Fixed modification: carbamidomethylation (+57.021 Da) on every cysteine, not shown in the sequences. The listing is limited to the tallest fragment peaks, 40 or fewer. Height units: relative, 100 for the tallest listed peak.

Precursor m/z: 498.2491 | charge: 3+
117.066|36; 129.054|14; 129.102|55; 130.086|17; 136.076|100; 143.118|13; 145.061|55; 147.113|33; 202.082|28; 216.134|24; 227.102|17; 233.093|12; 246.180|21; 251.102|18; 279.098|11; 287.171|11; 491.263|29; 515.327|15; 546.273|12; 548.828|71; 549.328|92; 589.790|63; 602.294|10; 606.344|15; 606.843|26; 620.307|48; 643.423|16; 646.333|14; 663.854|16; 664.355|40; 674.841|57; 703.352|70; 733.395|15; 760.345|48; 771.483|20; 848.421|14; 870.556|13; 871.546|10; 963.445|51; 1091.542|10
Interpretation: SGGLSKDDIENMVK (prob. 0.99)
Mods: none | Calculated monoisotopic mass: 1491.7239 Da | Error: +1.0 ppm | Matched intensity: 57% | Protein: Stress-70 protein, mitochondrial (HSPA9, P38646) | Observed mass: 1491.725 Da | Order not fixed by the main ion series: N11-M12
Peak assignments: 147.113 y1, 246.180 y2, 491.263 y4, 620.307 y5, 733.395 y6, 848.421 y7, 963.445 y8, 1091.542 y9, 546.273 y9++, 589.790 y10++, 646.333 y11++, 674.841 y12++, 703.352 y13++, 145.061 b2, 202.082 b3, 760.345 b8, 129.102 y1-H2O, 130.086 y1-NH3, 602.294 y5-H2O, 117.066 a2, 216.134 int. SK

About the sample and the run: The material is from Homo sapiens. Fragmentation: HCD.